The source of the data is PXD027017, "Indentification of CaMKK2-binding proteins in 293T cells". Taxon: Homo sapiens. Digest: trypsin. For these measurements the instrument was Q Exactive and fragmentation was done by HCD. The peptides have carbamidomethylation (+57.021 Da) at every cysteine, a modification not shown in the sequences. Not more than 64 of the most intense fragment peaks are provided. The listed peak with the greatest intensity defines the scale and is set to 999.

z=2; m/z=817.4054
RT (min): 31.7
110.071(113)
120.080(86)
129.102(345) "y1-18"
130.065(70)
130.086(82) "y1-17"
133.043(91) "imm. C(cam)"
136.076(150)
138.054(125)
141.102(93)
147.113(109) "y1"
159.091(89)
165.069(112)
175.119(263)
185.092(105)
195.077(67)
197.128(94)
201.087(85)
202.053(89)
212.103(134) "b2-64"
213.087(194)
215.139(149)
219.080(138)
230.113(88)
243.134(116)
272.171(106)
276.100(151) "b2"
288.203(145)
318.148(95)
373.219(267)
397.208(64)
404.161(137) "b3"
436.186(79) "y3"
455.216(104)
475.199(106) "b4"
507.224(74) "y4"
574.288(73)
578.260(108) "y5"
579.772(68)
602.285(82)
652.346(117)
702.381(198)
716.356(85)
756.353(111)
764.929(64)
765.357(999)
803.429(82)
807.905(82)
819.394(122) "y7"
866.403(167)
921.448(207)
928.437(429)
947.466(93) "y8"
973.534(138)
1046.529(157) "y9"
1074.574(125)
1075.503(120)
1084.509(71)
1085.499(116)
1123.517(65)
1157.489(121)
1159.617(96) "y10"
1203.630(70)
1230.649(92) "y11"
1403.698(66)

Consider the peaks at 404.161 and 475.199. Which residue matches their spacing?
The spacing of 71.038 matches alanine (A), whose residue mass is 71.037.

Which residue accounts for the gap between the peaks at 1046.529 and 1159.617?
The distance between the peaks is 113.088, which fits the residue mass of leucine or isoleucine (L/I), 113.084.

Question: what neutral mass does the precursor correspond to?
The expression (m/z − 1.00728) × 2 evaluates to 1632.796 Da.

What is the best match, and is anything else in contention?
M(ox)QQALVQLQAACEK
Assignment confidence: confident

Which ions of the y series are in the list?
y1, y3, y4, y5, y7, y8, y9, y10 and y11.